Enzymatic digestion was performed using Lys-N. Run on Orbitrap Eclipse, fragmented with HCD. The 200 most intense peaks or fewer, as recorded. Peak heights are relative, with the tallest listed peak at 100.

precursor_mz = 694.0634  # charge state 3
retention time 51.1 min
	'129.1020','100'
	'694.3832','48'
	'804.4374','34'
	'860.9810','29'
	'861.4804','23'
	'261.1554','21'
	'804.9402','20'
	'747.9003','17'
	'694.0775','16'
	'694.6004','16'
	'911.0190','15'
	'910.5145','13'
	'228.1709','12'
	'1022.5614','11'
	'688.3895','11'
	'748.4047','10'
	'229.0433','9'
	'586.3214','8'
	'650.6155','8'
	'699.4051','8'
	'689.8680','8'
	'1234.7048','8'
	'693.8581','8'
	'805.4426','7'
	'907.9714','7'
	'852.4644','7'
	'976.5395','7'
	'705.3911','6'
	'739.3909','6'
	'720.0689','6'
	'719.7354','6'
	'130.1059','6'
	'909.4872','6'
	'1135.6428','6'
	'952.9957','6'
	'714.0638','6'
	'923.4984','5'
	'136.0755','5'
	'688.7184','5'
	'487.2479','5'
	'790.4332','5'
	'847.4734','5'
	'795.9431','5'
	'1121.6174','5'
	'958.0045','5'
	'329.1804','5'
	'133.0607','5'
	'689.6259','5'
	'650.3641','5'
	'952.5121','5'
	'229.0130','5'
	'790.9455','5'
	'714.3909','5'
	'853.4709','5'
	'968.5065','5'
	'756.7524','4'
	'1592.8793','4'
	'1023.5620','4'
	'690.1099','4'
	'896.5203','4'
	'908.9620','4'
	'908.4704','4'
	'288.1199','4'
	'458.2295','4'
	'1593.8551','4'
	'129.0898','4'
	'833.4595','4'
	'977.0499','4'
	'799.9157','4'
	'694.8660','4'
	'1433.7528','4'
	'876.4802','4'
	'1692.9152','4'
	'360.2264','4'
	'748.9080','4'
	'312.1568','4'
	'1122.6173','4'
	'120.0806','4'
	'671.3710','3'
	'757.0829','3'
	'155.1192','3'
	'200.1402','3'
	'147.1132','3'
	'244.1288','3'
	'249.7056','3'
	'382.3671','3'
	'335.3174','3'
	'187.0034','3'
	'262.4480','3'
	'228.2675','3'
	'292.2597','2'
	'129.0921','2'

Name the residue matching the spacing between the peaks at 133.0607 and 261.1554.
The two peaks differ by 128.0947; this matches lysine (K), residue mass 128.0950.

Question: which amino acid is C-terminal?
N, asparagine.

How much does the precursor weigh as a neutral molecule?
It is 2079.168 Da, since (m/z − 1.00728) × 3 gives that value.

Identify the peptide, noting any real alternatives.
1) KAESAVIVANPREEIIVKN - very high, 99%

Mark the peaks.
  133.0607 y(1)
  261.1554 y(2)
  360.2264 y(3)
  976.5395 y(18)^2+
  200.1402 b(2)
  329.1804 b(3)
  487.2479 b(5)
  244.1288 b(5)^2+
  586.3214 b(6)
  699.4051 b(7)
  747.9003 b(14)^2+
  804.4374 b(15)^2+
  860.9810 b(16)^2+
  910.5145 b(17)^2+
  312.1568 b(3)-17
  739.3909 b(14)-17^2+
  795.9431 b(15)-17^2+
  852.4644 b(16)-17^2+
  688.3895 prec-17^3+
  288.1199 AES internal
  688.7184 prec-17^3+ 13C
  748.4047 b(14)^2+ 13C
  748.9080 b(14)^2+ 13C2
  804.9402 b(15)^2+ 13C
  805.4426 b(15)^2+ 13C2
  861.4804 b(16)^2+ 13C
  911.0190 b(17)^2+ 13C
  977.0499 y(18)^2+ 13C

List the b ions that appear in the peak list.
b2, b3, b5, b6, b7, b14, b15, b16 and b17.

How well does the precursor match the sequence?
Computed m/z 694.0635, giving -0.2 ppm error.

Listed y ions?
y1, y2, y3 and y18.